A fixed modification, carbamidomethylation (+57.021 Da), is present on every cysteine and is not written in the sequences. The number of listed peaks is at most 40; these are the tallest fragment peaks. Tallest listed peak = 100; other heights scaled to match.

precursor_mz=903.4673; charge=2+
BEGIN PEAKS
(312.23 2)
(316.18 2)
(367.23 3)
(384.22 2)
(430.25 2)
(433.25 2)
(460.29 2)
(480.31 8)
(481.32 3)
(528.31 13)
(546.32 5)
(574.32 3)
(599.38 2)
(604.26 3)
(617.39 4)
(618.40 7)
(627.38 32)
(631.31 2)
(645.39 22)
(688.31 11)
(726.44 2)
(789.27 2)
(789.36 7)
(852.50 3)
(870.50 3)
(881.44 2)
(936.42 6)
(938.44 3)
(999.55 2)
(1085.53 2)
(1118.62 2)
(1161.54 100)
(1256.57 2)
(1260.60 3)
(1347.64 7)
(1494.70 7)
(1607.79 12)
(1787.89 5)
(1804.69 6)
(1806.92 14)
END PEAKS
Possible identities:
1. VVLFSVPGAFTPGCQAR [99%]
PTMs: only the fixed ones
Calculated monoisotopic mass: 1804.9294 Da
Error: -5.2 ppm
Matched intensity: 76%
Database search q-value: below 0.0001
Protein match: Thioredoxin peroxidase (PDIGIT_LOCUS1336, A0A9W4XE21)
Ions assigned: 688.31 [y6] | 789.36 [y7] | 936.42 [y8] | 1161.54 [y11] | 1260.60 [y12] | 1347.64 [y13] | 1494.70 [y14] | 1607.79 [y15] | 312.23 [b3] | 546.32 [b5] | 645.39 [b6] | 870.50 [b9] | 1118.62 [b11] | 528.31 [b5-H2O] | 627.38 [b6-H2O] | 852.50 [b9-H2O] | 999.55 [b10-H2O] | 617.39 [a6]

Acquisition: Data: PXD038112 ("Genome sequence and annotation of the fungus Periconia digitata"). Derived from Periconia digitata. Conditions of this sample: strain: Y3 (CNCM I-4278); material: mycelium. The proteins underwent trypsin digestion. Acquired on timsTOF Pro.